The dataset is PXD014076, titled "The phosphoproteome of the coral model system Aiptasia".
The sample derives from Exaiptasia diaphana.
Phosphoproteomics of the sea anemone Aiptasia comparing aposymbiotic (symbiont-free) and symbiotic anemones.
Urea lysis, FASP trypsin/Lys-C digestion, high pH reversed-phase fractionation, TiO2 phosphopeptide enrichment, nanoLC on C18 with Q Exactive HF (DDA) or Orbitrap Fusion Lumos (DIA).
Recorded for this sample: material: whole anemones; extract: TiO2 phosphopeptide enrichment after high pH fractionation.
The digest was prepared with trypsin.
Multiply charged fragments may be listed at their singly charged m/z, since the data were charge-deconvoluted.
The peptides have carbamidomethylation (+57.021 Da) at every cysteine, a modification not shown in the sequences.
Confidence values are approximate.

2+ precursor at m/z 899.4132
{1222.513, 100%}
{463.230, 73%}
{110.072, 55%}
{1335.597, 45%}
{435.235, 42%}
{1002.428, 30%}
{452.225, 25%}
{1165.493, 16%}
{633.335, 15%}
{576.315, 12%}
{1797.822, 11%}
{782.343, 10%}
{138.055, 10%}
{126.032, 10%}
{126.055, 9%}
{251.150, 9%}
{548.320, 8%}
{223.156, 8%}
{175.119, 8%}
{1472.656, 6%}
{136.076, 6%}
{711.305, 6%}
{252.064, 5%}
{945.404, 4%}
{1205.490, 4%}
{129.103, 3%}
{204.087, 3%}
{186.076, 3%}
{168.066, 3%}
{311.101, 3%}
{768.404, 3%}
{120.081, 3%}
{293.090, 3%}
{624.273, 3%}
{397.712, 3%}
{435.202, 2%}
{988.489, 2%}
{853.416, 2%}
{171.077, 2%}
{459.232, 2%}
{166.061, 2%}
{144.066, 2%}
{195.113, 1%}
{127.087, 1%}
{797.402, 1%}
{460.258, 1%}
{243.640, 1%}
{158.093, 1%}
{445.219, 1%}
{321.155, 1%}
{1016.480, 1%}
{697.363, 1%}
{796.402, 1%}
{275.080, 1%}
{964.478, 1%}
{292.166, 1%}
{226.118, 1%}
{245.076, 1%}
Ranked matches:
1. [Gln->pyro-Glu]-QTIHLGYGYASGDNYR - almost certain
Mods: cyclisation to pyroglutamate on the N-terminus
Calculated monoisotopic mass: 1796.8118 Da
Precursor error: +0.0 ppm
Intensity explained: 87%
Bond coverage: 11 of 15
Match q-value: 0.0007
Stretches of unproven order: Q1-I3, G12-D13, N14-Y15
Peaks accounted for: 1222.513 y11 | 463.230 b4 | 110.072 immonium H | 1335.597 y12 | 435.235 a4 | 1002.428 y9 | 452.225 y3 | 1165.493 y10 | 633.335 b6 | 576.315 b5 | 1797.822 parent | 782.343 y7 | 251.150 internal IH | 548.320 a5 | 223.156 internal IH-CO | 175.119 y1 | 1472.656 y13 | 136.076 immonium Y | 711.305 y6 | 945.404 y8 | 1205.490 y11-NH3 | 768.404 a7 | 624.273 y5 | 435.202 y3-NH3 | 988.489 a9 | 853.416 b8 | 158.093 y1-NH3 | 445.219 b4-H2O | 321.155 y2-NH3 | 1016.480 b9 | 796.402 b7